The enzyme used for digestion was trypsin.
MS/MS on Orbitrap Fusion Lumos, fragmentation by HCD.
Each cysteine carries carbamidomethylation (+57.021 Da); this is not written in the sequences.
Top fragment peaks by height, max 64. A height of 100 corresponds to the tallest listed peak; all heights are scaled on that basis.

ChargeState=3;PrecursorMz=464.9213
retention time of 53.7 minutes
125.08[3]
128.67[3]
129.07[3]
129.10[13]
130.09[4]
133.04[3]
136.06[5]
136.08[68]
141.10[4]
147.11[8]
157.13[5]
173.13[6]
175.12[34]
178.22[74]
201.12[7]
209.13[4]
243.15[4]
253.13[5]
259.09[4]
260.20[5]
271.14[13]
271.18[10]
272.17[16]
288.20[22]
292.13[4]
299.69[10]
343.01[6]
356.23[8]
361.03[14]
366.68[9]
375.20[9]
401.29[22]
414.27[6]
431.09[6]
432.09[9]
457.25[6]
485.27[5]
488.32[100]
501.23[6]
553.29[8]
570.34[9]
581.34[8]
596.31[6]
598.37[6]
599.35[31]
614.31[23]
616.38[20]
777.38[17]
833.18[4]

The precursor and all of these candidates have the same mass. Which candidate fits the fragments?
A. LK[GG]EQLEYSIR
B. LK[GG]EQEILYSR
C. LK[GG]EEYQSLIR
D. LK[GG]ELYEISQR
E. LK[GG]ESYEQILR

C (LK[GG]EEYQSLIR). Per candidate, the matched b and y ions number 4 for A, 3 for B, 9 for C, 3 for D and 5 for E.

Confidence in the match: very strong
Marked peaks: 175.12: y1; 288.20: y2; 401.29: y3; 488.32: y4; 616.38: y5; 356.23: b2; 485.27: b3; 614.31: b4; 777.38: b5; 271.18: y2-NH3; 598.37: y5-H2O; 599.35: y5-NH3; 299.69: y5-H2O++; 596.31: b4-H2O; 173.13: int. SL-CO; 201.12: int. SL; 259.09: int. EE; 292.13: int. YQ; 501.23: int. K[GG]EE; 136.08: imm. Y